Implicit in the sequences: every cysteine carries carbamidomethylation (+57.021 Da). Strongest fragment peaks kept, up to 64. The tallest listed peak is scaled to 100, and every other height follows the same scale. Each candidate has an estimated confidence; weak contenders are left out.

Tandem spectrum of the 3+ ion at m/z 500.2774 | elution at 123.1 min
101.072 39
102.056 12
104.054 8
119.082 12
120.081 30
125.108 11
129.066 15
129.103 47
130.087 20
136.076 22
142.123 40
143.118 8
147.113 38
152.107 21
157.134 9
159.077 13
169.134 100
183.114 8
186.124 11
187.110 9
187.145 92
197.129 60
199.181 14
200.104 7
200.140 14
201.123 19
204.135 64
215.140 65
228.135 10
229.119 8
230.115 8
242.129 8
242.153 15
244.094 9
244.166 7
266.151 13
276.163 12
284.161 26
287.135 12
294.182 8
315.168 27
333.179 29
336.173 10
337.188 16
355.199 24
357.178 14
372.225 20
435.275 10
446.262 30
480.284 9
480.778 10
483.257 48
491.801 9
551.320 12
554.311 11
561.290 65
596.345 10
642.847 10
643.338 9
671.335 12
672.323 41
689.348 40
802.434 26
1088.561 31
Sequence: LTPVSAQLQDIEGK
Estimated probability: 99%
Modifications: none | Calculated monoisotopic mass: 1497.8039 Da | Error: +4.3 ppm | Intensity explained: 70% | Bond coverage: 9 of 13 | Protein: Cytochrome P450 20A1 (CYP20A1, Q6UW02) | Neutral mass: 1497.810 Da | Residues whose order the peaks leave open: L1-T2, P3-V4, S5-Q7
Peak assignments:
101.072	immonium Q
102.056	immonium E
129.103	y1-18
130.087	y1-17
147.113	y1
159.077	int SA
186.124	y2-18
187.110	y2-17
187.145	a2
197.129	b2-18
200.104	int AQ
201.123	int DI-28
204.135	y2
215.140	b2
229.119	int DI
242.153	int QL
244.094	int QD
266.151	int PVS-18
284.161	int PVS
287.135	int SAQ
294.182	b3-18
315.168	y3-18
333.179	y3
336.173	y6-18^2
355.199	int PVSA
357.178	int LQD
446.262	y4
480.284	b5-18
483.257	int PVSAQ
551.320	b6-18
561.290	y5
596.345	int PVSAQL
642.847	y12^2
671.335	y6-18
672.323	y6-17
689.348	y6
802.434	y7
1088.561	y10

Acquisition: The biological material was derived from Homo sapiens. Experimental condition: material: colorectal tissue, microdissected cells (FFPE); clinical group: cancer. Protease: trypsin. Fragmentation by HCD.